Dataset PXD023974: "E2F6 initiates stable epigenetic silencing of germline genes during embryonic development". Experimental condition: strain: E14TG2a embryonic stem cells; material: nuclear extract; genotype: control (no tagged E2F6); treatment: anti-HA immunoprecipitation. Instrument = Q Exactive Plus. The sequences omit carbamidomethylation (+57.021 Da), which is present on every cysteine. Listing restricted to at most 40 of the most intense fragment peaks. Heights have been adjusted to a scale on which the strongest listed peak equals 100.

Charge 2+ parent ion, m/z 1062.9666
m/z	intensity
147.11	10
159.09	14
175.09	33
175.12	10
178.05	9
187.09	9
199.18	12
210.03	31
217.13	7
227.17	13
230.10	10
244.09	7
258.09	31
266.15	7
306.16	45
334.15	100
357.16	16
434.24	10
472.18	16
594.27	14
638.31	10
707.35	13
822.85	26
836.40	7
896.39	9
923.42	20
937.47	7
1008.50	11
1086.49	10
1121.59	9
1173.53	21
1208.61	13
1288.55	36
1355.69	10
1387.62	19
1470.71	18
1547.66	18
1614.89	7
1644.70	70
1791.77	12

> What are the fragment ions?
147.11 is y1, 434.24 is y3, 594.27 is y4, 836.40 is y6, 923.42 is y7, 1086.49 is y8, 1173.53 is y9, 1288.55 is y10, 1387.62 is y11, 1547.66 is y12, 1644.70 is y13, 822.85 is y13 2+, 1791.77 is y14, 896.39 is y14 2+, 334.15 is b2, 306.16 is a2, 230.10 is int(PC-CO), 258.09 is int(PC), 357.16 is int(PCV), 472.18 is int(PCVD), 159.09 is Imm-W

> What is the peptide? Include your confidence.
{"FWFPCVDSYSELCTWK": "99%"}

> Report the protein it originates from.
Transcription initiation factor TFIID subunit 2 (Taf2, Q8C176), residues 178 to 193.

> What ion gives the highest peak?
m/z 334.15, ion b2, the first 2 residues (FW), charge 1+.

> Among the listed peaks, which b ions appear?
b2.

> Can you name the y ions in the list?
y1, y3, y4, y6, y7, y8, y9, y10, y11, y12, y13 and y14.